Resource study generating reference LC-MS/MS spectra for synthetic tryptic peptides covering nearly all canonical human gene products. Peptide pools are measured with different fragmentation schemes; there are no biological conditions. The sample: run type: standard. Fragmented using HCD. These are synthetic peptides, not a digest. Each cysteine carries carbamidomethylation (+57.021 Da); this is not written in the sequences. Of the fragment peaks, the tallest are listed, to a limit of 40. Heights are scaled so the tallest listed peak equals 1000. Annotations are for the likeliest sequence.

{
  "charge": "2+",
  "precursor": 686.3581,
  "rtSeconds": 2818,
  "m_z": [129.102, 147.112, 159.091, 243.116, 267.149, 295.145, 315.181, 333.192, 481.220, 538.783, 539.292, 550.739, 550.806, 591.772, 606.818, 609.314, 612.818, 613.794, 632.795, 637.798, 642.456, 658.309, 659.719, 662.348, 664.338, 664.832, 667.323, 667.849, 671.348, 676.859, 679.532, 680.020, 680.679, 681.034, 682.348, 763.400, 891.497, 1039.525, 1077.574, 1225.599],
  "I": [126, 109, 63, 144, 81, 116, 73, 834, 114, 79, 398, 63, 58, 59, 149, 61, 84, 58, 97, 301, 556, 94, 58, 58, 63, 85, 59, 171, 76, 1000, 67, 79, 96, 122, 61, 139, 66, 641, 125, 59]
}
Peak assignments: 333.192 is y2; 1039.525 is b8; 539.292 is y8++; 763.400 is y6; 129.102 is y1-H2O; 1077.574 is y8; 295.145 is b2; 481.220 is b3; 147.112 is y1; 612.818 is y9++; 267.149 is a2; 315.181 is y2-H2O; 891.497 is y7; 159.091 is W immonium; 609.314 is b4; 1225.599 is b9; 662.348 is y5
Leading candidate: FFWKTLTDWK
Assignment confidence: 99%
Theoretical neutral mass: 1370.7023 Da
Precursor error: -0.5 ppm
Matched intensity: 47%
Bonds covered: 7 of 9
Precursor neutral mass: 1370.702 Da